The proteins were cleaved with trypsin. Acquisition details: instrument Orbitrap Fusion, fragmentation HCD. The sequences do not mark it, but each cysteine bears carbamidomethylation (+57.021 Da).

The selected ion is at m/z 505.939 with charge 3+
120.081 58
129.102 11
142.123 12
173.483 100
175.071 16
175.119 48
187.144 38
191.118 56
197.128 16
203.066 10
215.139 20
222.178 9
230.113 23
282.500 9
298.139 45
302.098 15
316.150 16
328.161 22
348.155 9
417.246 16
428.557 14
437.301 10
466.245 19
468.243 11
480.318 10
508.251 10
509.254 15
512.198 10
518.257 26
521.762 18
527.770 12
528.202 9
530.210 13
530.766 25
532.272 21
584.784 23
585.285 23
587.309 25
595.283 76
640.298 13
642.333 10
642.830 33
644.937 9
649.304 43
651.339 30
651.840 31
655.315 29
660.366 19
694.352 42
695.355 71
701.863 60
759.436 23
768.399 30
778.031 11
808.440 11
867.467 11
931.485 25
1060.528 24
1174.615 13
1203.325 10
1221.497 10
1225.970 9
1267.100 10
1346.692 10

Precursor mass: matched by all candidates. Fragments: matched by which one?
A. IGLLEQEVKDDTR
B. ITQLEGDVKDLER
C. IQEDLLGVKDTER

B; ITQLEGDVKDLER. Compare the matched b and y ions: 2 for A, 13 for B and 2 for C.

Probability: 99%
Annotation: 175.119 (y1); 187.144 (a2); 197.128 (b2-H2O); 215.139 (b2); 302.098 (internal EGD); 417.246 (y3); 466.245 (y8 2+); 468.243 (y12 3+); 521.762 (y9-H2O 2+); 530.766 (y9 2+); 532.272 (y4); 587.309 (y10 2+); 642.333 (y11-H2O 2+); 642.830 (y11-NH3 2+); 651.339 (y11 2+); 651.840 (y11 2+ isotope); 660.366 (y5); 701.863 (y12 2+); 759.436 (y6); 931.485 (y8); 1060.528 (y9)
Likely co-fragmented peptide: AFEDADVIHVEDR/3 at m/z 505.91, with 348.155 (b3); 518.257 (y4); 655.315 (y5); 768.399 (y6); 867.467 (y7)